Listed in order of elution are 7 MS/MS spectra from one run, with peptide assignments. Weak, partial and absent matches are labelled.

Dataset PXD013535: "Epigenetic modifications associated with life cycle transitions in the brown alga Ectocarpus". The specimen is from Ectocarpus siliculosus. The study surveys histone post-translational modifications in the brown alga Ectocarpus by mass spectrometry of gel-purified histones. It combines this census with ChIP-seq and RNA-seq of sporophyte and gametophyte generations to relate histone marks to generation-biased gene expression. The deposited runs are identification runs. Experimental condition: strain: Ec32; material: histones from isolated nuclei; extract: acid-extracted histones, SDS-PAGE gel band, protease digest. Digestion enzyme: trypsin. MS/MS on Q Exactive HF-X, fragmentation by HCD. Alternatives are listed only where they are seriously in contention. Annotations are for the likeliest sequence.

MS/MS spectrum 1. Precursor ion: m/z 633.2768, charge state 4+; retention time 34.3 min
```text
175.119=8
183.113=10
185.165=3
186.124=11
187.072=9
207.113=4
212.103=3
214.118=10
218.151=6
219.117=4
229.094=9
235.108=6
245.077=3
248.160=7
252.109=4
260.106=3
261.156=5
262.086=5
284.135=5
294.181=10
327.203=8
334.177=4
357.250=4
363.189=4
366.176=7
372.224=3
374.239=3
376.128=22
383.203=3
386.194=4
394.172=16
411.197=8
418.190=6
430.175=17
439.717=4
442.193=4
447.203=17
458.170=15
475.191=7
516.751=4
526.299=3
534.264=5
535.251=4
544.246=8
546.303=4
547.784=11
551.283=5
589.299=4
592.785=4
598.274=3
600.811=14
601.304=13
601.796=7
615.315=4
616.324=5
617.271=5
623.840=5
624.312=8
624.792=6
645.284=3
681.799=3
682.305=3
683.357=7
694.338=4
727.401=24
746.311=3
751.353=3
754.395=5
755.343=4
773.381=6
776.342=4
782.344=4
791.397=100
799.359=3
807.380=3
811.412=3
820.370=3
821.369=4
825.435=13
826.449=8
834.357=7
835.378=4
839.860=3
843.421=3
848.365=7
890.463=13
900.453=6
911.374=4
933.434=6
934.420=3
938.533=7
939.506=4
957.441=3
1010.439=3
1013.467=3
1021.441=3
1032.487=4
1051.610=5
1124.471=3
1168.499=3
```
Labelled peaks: [(294.181, "y2 +FK"), (551.283, "y4 +QE"), (835.378, "y6 +M[+15.9949]H"), (418.190, "y6++"), (1021.441, "y8 +AD"), (1168.499, "y9 +F"), (187.072, "b2 +AD"), (911.374, "b8"), (1010.439, "b9 +V"), (1124.471, "b10 +N"), (681.799, "b12++ +HT"), (848.365, "b15++ +FAD"), (746.311, "b19+++"), (534.264, "y4-NH3"), (386.194, "y6-CH4SO++"), (957.441, "y8-CH4SO"), (782.344, "b14-NH3++"), (839.860, "b15-NH3++"), (682.305, "b12++ 13C")]
Peptide: ADEANHC[+71.0371]VVNHTFADM[+15.9949]HQEFK (confidence 30%)

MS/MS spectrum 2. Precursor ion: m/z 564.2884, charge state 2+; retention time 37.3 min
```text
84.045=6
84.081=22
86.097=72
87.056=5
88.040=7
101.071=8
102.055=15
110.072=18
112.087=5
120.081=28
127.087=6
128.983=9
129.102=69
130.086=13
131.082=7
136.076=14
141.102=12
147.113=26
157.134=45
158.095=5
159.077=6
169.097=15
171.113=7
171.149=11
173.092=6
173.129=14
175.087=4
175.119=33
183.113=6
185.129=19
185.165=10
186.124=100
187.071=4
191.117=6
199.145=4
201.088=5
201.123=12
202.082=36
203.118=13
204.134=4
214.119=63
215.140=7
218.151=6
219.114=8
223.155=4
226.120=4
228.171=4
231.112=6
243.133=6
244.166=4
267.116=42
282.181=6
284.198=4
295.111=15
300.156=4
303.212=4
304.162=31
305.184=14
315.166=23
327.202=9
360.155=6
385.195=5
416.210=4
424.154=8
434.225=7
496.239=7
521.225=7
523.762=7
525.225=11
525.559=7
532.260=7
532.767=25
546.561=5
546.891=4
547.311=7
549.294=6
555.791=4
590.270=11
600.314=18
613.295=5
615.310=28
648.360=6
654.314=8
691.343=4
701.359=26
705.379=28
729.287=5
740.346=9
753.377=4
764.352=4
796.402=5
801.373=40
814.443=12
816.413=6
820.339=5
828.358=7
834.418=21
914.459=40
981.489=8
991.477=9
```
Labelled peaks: [(175.119, "y1 +R"), (304.162, "y2 +E"), (615.310, "y5 +PVD"), (801.373, "y7 +GE"), (914.459, "y8 +I"), (214.119, "b2 +NV"), (327.202, "b3 +I"), (158.095, "y1-NH3"), (496.239, "b5-NH3"), (87.056, "a1"), (186.124, "a2"), (300.156, "int(IGE)"), (84.045, "imm. E-H2O"), (86.097, "imm. L/I"), (88.040, "imm. D"), (102.055, "imm. E"), (112.087, "imm. R-NH3")]
Peptide: NVIGEPVDER (confidence 98%)
Intensity explained: 33%

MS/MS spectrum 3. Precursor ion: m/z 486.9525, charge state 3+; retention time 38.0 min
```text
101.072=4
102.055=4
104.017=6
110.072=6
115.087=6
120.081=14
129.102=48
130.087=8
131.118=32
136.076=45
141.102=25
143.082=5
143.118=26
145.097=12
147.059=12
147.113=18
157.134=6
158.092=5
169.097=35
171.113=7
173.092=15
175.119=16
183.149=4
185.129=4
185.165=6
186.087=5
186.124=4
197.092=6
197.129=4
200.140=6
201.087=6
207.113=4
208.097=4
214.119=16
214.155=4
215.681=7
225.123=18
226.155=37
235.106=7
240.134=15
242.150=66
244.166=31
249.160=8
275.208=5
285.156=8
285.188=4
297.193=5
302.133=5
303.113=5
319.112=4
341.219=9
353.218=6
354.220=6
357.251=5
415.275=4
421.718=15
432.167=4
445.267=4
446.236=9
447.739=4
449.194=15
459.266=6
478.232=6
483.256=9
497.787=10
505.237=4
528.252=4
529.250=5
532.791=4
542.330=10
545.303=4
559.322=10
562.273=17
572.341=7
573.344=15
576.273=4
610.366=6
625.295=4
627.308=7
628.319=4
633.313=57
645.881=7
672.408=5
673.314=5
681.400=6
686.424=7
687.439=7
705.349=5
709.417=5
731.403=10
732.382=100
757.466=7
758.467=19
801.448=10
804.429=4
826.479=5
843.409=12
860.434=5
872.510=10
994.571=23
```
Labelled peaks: [(147.113, "y1 +K"), (244.166, "y2 +P"), (357.251, "y3 +L"), (542.330, "y5 +AN"), (826.479, "y8 +GNI"), (994.571, "y10 +PA"), (497.787, "y10++"), (610.366, "y12++ +PK"), (645.881, "y13++ +A"), (681.400, "y14++ +A"), (169.097, "b2 +PA"), (240.134, "b3 +A"), (459.266, "b10++"), (129.102, "y1-H2O"), (130.087, "y1-NH3"), (226.155, "y2-H2O"), (545.303, "b6-NH3"), (141.102, "a2")]
Peptide: PAAPKPAGNIANLPK (confidence 99%)
Intensity explained: 25%

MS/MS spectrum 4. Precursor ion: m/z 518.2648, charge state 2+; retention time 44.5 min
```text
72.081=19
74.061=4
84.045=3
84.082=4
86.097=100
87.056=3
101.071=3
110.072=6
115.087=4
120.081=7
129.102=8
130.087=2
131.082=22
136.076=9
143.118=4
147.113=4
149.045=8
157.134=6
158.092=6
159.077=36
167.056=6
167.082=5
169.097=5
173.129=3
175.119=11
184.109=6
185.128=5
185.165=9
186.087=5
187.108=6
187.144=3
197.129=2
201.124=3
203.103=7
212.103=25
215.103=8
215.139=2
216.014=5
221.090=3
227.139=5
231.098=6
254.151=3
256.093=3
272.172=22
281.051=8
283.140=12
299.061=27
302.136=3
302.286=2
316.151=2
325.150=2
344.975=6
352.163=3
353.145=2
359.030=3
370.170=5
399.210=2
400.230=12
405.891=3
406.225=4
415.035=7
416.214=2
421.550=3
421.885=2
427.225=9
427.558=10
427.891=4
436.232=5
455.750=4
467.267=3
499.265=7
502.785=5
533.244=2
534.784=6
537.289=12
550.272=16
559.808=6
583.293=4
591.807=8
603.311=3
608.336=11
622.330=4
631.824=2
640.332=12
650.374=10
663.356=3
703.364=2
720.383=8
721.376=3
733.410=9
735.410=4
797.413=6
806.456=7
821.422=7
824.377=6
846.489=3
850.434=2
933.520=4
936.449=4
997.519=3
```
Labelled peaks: [(175.119, "y1 +R"), (436.232, "y4 +GFG"), (550.272, "y5 +N"), (663.356, "y6 +I"), (720.383, "y7 +G"), (821.422, "y8 +T"), (936.449, "y9 +D"), (215.103, "b2 +VD"), (316.151, "b3 +T"), (158.092, "y1-NH3"), (533.244, "y5-NH3"), (703.364, "y7-NH3"), (187.108, "a2"), (72.081, "imm. V"), (74.061, "imm. T"), (86.097, "imm. L/I"), (87.056, "imm. N"), (120.081, "imm. F")]
Peptide: VDTGINGFGR (confidence 95%)
Intensity explained: 29%

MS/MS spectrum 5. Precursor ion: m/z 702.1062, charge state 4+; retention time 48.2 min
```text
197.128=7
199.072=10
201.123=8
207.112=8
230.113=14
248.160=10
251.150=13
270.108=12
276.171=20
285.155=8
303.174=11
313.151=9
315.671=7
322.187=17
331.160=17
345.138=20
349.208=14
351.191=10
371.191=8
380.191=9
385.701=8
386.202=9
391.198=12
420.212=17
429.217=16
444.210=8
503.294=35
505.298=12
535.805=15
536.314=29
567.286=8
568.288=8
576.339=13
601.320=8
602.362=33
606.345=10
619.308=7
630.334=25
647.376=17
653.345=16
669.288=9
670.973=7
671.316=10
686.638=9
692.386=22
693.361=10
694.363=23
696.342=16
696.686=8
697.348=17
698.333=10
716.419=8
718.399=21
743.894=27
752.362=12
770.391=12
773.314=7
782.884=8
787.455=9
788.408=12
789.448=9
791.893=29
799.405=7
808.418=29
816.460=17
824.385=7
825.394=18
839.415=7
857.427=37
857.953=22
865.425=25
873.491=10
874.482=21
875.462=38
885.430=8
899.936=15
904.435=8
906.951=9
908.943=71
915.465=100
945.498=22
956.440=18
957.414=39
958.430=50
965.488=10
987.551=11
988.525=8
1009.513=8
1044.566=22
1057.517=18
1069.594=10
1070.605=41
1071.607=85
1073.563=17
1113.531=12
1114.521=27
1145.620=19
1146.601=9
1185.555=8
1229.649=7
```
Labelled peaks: [(248.160, "y2 +TK"), (349.208, "y3 +T"), (505.298, "y5 +GV"), (576.339, "y6 +A"), (647.376, "y7 +A"), (718.399, "y8 +A"), (789.448, "y9 +A"), (987.551, "y11 +PT"), (1044.566, "y12 +G"), (1145.620, "y13 +T"), (791.893, "y17++"), (865.425, "y18++ +F"), (908.943, "y19++ +S"), (965.488, "y20++ +I"), (251.150, "b2 +IH"), (322.187, "b3 +A"), (630.334, "b7"), (315.671, "b7++"), (351.191, "b8++ +A"), (788.408, "b9 +S"), (988.525, "b11 +SI"), (696.342, "b22+++"), (782.884, "y17-H2O++"), (899.936, "y19-H2O++"), (770.391, "b9-H2O"), (385.701, "b9-H2O++"), (857.427, "b10-H2O"), (429.217, "b10-H2O++"), (697.348, "precursor-H2O++++"), (285.155, "int(AAAA)"), (380.191, "int(PPGGA)"), (386.202, "b9-H2O++ 13C")]
Peptide: IHAPPGGASSISFGDQHTGPTAAAAGVTTK with an M+1 precursor (confidence 99%)
Intensity explained: 31%

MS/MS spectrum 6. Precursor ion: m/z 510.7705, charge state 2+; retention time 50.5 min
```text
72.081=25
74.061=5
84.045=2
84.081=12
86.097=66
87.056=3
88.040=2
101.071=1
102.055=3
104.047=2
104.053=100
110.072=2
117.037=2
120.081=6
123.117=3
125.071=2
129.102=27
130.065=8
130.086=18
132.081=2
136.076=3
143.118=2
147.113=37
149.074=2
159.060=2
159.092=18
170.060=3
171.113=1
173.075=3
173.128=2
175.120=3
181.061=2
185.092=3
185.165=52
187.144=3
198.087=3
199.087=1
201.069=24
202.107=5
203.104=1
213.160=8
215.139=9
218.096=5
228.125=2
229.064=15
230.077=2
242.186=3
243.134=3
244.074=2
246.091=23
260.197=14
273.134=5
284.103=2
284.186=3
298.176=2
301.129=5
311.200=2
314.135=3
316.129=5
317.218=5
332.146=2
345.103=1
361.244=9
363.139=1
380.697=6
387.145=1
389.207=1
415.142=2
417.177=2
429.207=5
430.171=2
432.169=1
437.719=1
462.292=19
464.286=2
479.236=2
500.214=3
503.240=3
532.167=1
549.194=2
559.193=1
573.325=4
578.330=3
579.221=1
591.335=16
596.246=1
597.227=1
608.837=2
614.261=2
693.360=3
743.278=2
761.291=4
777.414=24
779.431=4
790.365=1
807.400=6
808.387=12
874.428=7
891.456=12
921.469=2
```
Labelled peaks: [(147.113, "y1 +K"), (260.197, "y2 +I"), (317.218, "y3 +G"), (464.286, "y4 +F"), (578.330, "y5 +N"), (693.360, "y6 +D"), (808.387, "y7 +N[+0.9840]"), (921.469, "y8 +I"), (213.160, "b2 +VI"), (874.428, "b8"), (129.102, "y1-H2O"), (130.086, "y1-NH3"), (242.186, "y2-H2O"), (790.365, "y7-H2O"), (185.165, "a2"), (345.103, "int(N[+0.9840]DN)"), (72.081, "imm. V"), (84.081, "imm. K-NH3"), (86.097, "imm. L/I"), (87.056, "imm. N"), (88.040, "imm. D"), (120.081, "imm. F")]
Peptide: VIN[+0.9840]DNFGIK (confidence 99%)
Intensity explained: 41%

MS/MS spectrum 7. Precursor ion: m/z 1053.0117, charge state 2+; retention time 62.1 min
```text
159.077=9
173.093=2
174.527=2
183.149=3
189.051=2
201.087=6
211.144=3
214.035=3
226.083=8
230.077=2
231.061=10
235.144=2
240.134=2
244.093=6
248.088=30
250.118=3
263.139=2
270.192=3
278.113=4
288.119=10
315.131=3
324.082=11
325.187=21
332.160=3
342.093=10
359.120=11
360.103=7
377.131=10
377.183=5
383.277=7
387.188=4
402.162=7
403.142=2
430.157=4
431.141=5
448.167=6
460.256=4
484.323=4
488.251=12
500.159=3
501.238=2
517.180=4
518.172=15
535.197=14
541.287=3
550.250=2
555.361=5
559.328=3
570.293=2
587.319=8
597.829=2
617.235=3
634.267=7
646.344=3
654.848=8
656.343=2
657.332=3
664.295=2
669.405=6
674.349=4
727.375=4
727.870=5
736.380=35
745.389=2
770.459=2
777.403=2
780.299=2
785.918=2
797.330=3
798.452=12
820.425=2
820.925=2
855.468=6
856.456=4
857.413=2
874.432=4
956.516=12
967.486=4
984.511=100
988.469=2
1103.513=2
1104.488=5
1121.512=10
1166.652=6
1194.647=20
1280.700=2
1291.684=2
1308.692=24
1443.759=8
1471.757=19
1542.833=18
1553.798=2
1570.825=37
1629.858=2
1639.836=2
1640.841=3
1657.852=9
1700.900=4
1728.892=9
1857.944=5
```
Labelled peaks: [(248.088, "y2 +ND"), (377.131, "y3 +E"), (448.167, "y4 +A"), (535.197, "y5 +S"), (634.267, "y6 +V"), (797.330, "y7 +Y"), (1121.512, "y10 +PLN"), (270.192, "b2 +RI"), (383.277, "b3 +L"), (484.323, "b4 +T"), (555.361, "b5 +A"), (669.405, "b6 +N"), (798.452, "b7 +E"), (855.468, "b8 +G"), (984.511, "b9 +E"), (541.287, "b10++ +P"), (1194.647, "b11 +L"), (597.829, "b11++"), (1308.692, "b12 +N"), (654.848, "b12++"), (1471.757, "b13 +Y"), (736.380, "b13++"), (1570.825, "b14 +V"), (785.918, "b14++"), (1657.852, "b15 +S"), (1728.892, "b16 +A"), (1857.944, "b17 +E"), (230.077, "y2-H2O"), (231.061, "y2-NH3"), (359.120, "y3-H2O"), (360.103, "y3-NH3"), (430.157, "y4-H2O"), (431.141, "y4-NH3"), (518.172, "y5-NH3"), (617.235, "y6-NH3"), (780.299, "y7-NH3"), (1104.488, "y10-NH3"), (967.486, "b9-NH3"), (727.375, "b13-H2O++"), (727.870, "b13-NH3++"), (1553.798, "b14-NH3"), (777.403, "b14-NH3++"), (1639.836, "b15-H2O"), (1640.841, "b15-NH3"), (820.425, "b15-H2O++"), (820.925, "b15-NH3++"), (956.516, "a9"), (1166.652, "a11"), (1280.700, "a12"), (1443.759, "a13"), (1542.833, "a14"), (1629.858, "a15"), (1700.900, "a16"), (159.077, "int(SA)"), (173.093, "int(TA)"), (183.149, "int(PL-CO)"), (201.087, "int(AE)"), (211.144, "int(PL)"), (226.083, "int(NE-H2O)"), (235.144, "int(YV-CO)"), (244.093, "int(NE)"), (250.118, "int(NY-CO)"), (263.139, "int(YV)"), (278.113, "int(NY)"), (288.119, "int(SAE)"), (315.131, "int(ANE)"), (325.187, "int(PLN)"), (377.183, "int(NYV)"), (387.188, "int(VSAE)"), (402.162, "int(SAEN)"), (488.251, "int(PLNY)"), (587.319, "int(PLNYV)"), (674.349, "int(PLNYVS)")]
Peptide: RILTANEGEPLNYVSAEND (confidence 99%)
Intensity explained: 89%